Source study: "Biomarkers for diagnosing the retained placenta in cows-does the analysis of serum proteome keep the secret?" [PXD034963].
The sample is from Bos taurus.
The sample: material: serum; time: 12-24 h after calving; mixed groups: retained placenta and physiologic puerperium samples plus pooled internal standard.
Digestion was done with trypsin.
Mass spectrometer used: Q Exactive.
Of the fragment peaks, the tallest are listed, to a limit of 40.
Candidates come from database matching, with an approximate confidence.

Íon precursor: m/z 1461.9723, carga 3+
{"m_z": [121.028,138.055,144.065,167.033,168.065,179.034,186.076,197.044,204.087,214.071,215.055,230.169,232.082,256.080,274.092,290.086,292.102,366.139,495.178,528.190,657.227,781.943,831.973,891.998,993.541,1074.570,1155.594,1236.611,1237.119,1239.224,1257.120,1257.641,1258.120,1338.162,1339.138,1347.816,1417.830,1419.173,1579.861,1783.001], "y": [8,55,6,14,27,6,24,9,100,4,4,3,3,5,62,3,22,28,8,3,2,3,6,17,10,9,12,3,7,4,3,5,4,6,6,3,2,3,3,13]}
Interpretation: not identified